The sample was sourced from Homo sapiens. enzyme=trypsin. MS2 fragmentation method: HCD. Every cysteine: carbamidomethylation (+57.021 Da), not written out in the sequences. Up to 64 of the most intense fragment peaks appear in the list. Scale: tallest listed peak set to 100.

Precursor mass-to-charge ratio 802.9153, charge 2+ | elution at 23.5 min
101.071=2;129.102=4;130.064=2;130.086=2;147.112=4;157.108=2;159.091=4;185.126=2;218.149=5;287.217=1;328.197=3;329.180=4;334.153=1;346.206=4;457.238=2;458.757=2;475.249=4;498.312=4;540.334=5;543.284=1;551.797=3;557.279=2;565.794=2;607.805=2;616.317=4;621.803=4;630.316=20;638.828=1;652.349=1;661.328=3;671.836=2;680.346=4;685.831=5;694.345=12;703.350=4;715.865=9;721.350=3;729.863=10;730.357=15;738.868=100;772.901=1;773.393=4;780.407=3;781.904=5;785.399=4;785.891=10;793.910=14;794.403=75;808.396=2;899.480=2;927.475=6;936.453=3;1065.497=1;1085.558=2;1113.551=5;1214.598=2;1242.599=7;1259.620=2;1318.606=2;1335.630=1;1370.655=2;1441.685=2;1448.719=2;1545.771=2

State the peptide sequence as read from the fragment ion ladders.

Precursor (2+) at m/z 802.9153: neutral mass 1603.816 Da.

For the y series, read from the C-terminus and start from water plus a proton (19.018):
y1 147.112: +128.094 = K
y2 218.149: +71.037 = A
y3 346.206: +128.057 = Q
y4 475.249: +129.043 = E
y5 661.328: +186.079 = W
y6 808.396: +147.068 = F
y7 936.453: +128.057 = Q
y8 1065.497: +129.044 = E
y10 1335.630: +270.133 = a gap consistent with N + R
y11 1448.719: +113.089 = L/I
Step from the final y ion to the whole peptide (MH+): 156.10 = R

b series | from N-terminus | start H+ (1.007):
b 540.334: +539.327 = a gap that this step does not resolve
b 1259.620: +719.286 = a gap that this step does not resolve
Difference between MH+ less water and the last b ion: 327.19 = a gap that this step does not resolve

These steps get as far as RL[gap 270.133]EQFWEQAK, leaving the gaps open. Leu and Ile weigh the same, so both are written L.

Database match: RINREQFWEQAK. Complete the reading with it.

- NR: calculated 270.144, observed 270.133
Its calculated mass is 1603.822 Da, and the precursor gives 1603.816.

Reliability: very high
Assigned peaks: 101.07 (Q immonium) | 129.10 (y1-H2O) | 130.09 (y1-NH3) | 147.11 (y1) | 159.09 (W immonium) | 218.15 (y2) | 328.20 (y3-H2O) | 329.18 (y3-NH3) | 334.15 (internal FW) | 346.21 (y3) | 457.24 (y4-H2O) | 475.25 (y4) | 540.33 (b4) | 557.28 (b8-NH3²⁺) | 565.79 (b8²⁺) | 621.80 (b9-NH3²⁺) | 630.32 (b9²⁺) | 652.35 (b5-NH3) | 661.33 (y5) | 685.83 (b10-NH3²⁺) | 694.35 (b10²⁺) | 715.87 (y11-H2O²⁺) | 721.35 (b11-NH3²⁺) | 729.86 (b11²⁺) | 780.41 (b6-NH3) | 793.91 (p-H2O²⁺) | 794.40 (p-NH3²⁺) | 808.40 (y6) | 927.48 (b7-NH3) | 936.45 (y7) | 1065.50 (y8) | 1113.55 (b8-NH3) | 1242.60 (b9-NH3) | 1259.62 (b9) | 1318.61 (y10-NH3) | 1335.63 (y10) | 1370.66 (b10-NH3) | 1441.69 (b11-NH3) | 1448.72 (y11)